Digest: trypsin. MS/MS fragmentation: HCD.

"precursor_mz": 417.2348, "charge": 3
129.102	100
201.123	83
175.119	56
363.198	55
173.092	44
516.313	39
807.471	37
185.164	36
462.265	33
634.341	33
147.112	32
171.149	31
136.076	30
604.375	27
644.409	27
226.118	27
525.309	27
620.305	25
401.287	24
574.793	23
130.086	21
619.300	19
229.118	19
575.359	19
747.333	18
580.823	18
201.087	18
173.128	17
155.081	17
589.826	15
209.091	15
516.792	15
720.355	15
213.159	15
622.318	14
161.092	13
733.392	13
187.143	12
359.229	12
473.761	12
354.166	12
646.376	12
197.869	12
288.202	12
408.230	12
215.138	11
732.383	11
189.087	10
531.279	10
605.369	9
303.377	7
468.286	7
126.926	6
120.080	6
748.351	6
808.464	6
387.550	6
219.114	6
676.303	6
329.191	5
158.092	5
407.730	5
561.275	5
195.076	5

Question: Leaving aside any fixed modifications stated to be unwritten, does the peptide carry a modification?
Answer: No.

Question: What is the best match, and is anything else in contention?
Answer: AENKYKDLIR (99%)

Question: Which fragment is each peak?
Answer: 175.119 = y1, 288.202 = y2, 401.287 = y3, 516.313 = y4, 644.409 = y5, 807.471 = y6, 468.286 = y7^2, 525.309 = y8^2, 589.826 = y9^2, 201.087 = b2, 158.092 = y1-NH3, 516.792 = y8-NH3^2, 580.823 = y9-H2O^2, 173.092 = a2, 136.076 = Imm-Y

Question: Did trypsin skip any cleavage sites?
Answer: 2, on the C-terminal side of K4 and K6.

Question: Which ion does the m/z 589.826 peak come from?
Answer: The ion at m/z 589.826 is y9^2, corresponding to the last 9 residues (ENKYKDLIR), charge 2+.

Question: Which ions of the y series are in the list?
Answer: y1, y2, y3, y4, y5, y6, y7, y8 and y9.

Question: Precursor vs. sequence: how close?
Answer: The theoretical m/z is 417.2348, which gives an error of -0.1 ppm.